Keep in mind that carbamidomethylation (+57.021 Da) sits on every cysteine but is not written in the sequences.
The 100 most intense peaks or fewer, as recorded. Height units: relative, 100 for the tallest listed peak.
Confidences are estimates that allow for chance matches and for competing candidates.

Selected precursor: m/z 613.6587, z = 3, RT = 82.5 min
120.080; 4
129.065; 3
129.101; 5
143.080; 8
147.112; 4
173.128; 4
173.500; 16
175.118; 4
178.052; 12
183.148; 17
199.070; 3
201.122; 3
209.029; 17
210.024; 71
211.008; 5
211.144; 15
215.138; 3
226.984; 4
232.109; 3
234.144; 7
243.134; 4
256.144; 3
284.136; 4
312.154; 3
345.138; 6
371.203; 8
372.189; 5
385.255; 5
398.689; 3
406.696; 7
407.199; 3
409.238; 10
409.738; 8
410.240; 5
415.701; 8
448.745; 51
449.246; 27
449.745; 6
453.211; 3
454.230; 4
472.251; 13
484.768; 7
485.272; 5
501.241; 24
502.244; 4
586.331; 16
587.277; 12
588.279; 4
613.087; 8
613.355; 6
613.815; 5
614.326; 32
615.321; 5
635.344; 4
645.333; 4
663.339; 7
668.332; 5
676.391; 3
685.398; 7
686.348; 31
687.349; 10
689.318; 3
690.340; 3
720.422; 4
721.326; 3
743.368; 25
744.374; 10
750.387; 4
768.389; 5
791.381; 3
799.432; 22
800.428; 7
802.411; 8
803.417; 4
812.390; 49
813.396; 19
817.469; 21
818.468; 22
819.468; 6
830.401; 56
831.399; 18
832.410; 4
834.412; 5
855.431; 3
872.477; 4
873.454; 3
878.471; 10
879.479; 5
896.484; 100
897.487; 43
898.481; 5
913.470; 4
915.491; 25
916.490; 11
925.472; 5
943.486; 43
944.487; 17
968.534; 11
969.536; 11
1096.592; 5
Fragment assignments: 129.101: y(1)-H2O, 147.112: y(1), 173.128: internal SL-CO, 183.148: internal LP-CO, 201.122: internal SL, 211.144: internal LP, 215.138: internal LE-CO, 234.144: y(2), 243.134: internal LE, 345.138: internal ETN, 371.203: y(3), 372.189: b(6)++, 406.696: b(7)-H2O++, 407.199: b(7)-H2O++ 13C, 415.701: b(7)++, 448.745: y(8)++, 449.246: y(8)++ 13C, 449.745: y(8)++ 13C2, 453.211: internal VDTH, 472.251: y(4), 501.241: b(4), 502.244: b(4) 13C, 587.277: y(5), 588.279: y(5) 13C, 668.332: y(6)-H2O, 686.348: y(6), 687.349: y(6) 13C, 743.368: b(6), 744.374: b(6) 13C, 799.432: y(7), 812.390: b(7)-H2O, 813.396: b(7)-H2O 13C, 830.401: b(7), 831.399: b(7) 13C, 878.471: y(8)-H2O, 879.479: y(8)-H2O 13C, 896.484: y(8), 897.487: y(8) 13C, 915.491: a(8), 916.490: a(8) 13C, 925.472: b(8)-H2O, 943.486: b(8), 944.487: b(8) 13C, 1096.592: y(10)
Possible sequences: {"RETNLESLPLVDTHSK": 0.99}
Modifications: none; Molecular formula: C78H131N23O28; Calculated monoisotopic mass: 1837.9534 Da; Precursor mass error: +0.5 ppm; Explained intensity: 62%; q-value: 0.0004; Source protein: Vimentin (Vim, P20152); Position in protein: 424-439; Neutral mass: 1837.954 Da; Cleavage: one end was not made by the enzyme; Order not shown by the fragments: R1-N4, L5-E6

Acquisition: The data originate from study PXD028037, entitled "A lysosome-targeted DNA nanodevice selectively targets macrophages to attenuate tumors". This one is from Mus musculus. The digestion used trypsin. The peptide ions were fragmented by HCD; the mass spectrometer was Orbitrap Fusion Lumos.